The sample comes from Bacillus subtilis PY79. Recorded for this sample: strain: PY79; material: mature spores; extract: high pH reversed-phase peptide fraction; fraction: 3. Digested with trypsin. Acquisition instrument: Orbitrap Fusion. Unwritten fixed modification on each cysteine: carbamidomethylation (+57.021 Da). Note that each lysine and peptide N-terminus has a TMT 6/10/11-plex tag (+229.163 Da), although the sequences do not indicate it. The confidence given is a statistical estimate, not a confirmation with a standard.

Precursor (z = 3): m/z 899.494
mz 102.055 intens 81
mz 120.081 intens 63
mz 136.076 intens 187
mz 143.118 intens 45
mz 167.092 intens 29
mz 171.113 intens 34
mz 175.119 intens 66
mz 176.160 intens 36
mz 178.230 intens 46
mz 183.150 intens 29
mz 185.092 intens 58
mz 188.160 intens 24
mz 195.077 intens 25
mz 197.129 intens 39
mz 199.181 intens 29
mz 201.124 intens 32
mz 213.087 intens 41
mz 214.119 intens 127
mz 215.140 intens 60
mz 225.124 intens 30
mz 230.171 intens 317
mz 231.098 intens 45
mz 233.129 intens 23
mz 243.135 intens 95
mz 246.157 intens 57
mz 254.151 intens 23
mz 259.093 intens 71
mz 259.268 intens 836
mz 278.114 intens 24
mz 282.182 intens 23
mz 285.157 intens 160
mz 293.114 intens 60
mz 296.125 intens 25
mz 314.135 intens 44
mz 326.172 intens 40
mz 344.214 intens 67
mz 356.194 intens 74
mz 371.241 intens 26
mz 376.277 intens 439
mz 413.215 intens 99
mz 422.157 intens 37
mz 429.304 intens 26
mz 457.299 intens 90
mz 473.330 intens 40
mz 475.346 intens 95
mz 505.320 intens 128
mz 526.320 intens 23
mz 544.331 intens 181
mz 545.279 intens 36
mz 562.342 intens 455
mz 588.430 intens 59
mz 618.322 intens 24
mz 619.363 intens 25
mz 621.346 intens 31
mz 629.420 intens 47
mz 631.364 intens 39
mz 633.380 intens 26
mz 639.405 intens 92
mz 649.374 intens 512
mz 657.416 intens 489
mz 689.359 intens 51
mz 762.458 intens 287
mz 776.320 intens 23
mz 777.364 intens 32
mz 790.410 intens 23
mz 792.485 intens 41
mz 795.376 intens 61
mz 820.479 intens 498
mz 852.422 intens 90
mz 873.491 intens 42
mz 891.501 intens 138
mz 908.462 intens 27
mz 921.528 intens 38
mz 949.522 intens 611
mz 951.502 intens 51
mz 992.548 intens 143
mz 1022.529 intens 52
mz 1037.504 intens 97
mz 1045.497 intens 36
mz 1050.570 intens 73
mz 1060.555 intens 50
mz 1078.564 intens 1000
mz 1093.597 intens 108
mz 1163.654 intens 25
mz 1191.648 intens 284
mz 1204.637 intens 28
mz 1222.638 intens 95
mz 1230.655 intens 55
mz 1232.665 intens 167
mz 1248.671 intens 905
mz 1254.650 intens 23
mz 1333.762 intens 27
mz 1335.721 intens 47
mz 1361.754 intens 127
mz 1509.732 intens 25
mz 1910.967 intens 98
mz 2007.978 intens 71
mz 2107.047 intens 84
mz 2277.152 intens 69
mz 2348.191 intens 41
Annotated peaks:
  102.055 imm. E
  136.076 imm. Y
  143.118 int LG-CO
  171.113 int LG
  201.124 int LS
  213.087 int ET-H2O
  215.140 int EL-CO
  225.124 int EL-H2O
  230.171 whole tag
  231.098 int ET
  243.135 int EL
  259.093 int EE
  293.114 int YE
  344.214 b1
  376.277 y1
  422.157 int YEE
  429.304 a2
  457.299 b2
  505.320 y2
  526.320 b3-H2O
  544.331 b3
  562.342 y3
  629.420 a4
  631.364 y4-H2O
  639.405 b4-H2O
  649.374 y4
  657.416 b4
  762.458 y5
  792.485 a5
  820.479 b5
  873.491 y6-H2O
  891.501 y6
  921.528 a6
  949.522 b6
  992.548 y7
  1050.570 a7
  1060.555 b7-H2O
  1078.564 b7
  1093.597 y8
  1163.654 a8
  1191.648 b8
  1204.637 y9-H2O
  1222.638 y9
  1230.655 b9-H2O
  1248.671 b9
  1333.762 a10
  1335.721 y10
  1361.754 b10
Rank 1: NLSLYEELGILETTELSGEK 99%
Modifications: only the fixed ones
Elemental formula: C114[13C]8H200N24[15N]2O41
Matched intensity: 71%
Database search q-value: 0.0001
Protein's organism: Bacillus subtilis
Residues whose order the peaks leave open: none